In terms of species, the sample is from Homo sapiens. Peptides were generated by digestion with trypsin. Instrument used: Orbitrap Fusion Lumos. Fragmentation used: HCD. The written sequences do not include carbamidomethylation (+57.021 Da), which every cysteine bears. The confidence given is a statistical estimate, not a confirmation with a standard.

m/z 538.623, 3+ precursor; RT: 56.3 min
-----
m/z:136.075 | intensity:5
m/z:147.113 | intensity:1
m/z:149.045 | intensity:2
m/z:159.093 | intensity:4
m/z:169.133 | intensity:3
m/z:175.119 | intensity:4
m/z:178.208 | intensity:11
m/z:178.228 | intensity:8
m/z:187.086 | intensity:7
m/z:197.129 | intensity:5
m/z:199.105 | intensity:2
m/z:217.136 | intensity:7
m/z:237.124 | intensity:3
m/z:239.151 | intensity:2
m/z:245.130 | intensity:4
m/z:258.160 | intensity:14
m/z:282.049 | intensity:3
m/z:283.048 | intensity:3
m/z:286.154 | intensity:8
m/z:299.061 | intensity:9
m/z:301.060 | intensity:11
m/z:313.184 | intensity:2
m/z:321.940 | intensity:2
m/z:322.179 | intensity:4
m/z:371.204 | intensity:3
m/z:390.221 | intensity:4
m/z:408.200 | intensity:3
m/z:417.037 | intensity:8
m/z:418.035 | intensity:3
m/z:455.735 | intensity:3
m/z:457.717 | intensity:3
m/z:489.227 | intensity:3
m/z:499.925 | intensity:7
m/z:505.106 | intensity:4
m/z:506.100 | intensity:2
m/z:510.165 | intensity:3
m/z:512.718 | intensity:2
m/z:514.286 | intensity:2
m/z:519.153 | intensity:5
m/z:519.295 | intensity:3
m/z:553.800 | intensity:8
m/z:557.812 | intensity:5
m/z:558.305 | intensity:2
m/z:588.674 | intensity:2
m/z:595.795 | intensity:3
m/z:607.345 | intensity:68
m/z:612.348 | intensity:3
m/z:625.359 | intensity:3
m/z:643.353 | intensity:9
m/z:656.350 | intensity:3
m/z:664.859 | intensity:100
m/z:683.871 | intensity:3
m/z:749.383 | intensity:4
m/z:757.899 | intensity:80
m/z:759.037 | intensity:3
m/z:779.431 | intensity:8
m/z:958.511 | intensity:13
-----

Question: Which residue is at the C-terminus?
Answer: The residue is arginine (R).

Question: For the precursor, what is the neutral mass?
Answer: 1612.847 Da [(m/z − 1.00728) × 3].

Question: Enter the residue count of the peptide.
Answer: A total of 12 residues.

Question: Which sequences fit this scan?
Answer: VWDVRPFAPK[GG]ER (prob. 99%)

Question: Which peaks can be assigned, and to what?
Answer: [(664.859, "y10++"), (757.899, "y11++"), (607.345, "y9++"), (258.160, "a2"), (958.511, "y7"), (643.353, "y4"), (286.154, "b2"), (557.812, "y8++"), (322.179, "y4++"), (749.383, "y11-NH3++"), (159.093, "imm W"), (245.130, "int PF"), (175.119, "y1"), (371.204, "int DVR"), (656.350, "b5"), (558.305, "int FAPK[GG]")]

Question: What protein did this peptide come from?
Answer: U5 small nuclear ribonucleoprotein 40 kDa protein (SNRNP40, Q96DI7), residues 261 to 272.

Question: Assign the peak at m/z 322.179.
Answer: The ion y4++ accounts for m/z 322.179: the last 4 residues (PKER), charge 2+.